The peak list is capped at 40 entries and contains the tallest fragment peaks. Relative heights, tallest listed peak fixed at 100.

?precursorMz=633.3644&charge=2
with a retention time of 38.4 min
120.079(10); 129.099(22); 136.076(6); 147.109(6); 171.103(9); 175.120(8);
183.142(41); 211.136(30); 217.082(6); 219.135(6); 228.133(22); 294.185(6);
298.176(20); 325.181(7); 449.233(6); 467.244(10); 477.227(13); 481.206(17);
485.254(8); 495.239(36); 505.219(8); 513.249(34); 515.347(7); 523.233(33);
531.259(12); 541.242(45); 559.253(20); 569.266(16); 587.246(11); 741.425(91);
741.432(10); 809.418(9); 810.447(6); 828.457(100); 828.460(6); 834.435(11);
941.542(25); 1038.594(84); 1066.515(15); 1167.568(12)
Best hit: LNPLSPEIINR
Conf.: 0.99
Calculated monoisotopic mass: 1264.7139 Da; Bonds covered: 5 of 10; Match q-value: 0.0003; Precursor neutral mass: 1264.714 Da; Order not fixed by the main ion series: L1-N2, P6-N10
Annotated peaks:
y_1: 175.12
y_6: 741.43
y_7: 828.46
y_8: 941.54
y_9: 1038.59
b_2: 228.13
y_7-H2O: 810.45
int. PLS: 298.18

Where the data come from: Proteolysis was carried out with trypsin.